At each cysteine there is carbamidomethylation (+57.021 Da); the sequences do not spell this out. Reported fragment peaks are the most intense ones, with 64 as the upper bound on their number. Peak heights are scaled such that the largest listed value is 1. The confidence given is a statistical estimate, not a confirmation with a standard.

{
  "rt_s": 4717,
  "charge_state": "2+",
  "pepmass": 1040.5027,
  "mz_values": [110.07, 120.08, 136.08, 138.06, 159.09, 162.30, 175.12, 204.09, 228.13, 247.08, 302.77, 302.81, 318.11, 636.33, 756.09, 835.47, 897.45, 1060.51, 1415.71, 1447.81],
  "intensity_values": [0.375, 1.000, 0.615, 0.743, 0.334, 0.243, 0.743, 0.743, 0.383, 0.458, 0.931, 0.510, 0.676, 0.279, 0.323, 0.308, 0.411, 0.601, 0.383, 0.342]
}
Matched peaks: y1+ (175.12); y7+ (897.45); y8+ (1060.51); y11+ (1415.71); b2+ (247.08); b3+ (318.11); IN internal (228.13); imm F (120.08); imm Y (136.08)
Best candidate: DMAFSINQLYLYVMSER
How sure: high, 90%
Mods: none
Calculated mass: 2078.9805 Da
Explained intensity: 51%
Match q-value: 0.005

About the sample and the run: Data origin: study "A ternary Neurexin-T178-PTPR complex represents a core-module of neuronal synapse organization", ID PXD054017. Species in the dataset: Mus musculus and Rattus norvegicus. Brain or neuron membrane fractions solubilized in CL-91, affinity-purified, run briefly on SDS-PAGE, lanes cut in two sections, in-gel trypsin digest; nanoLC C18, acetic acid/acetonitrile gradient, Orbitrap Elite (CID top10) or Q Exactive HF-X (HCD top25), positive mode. Proteins were subjected to digestion with trypsin. The technique used to fragment the peptides was HCD.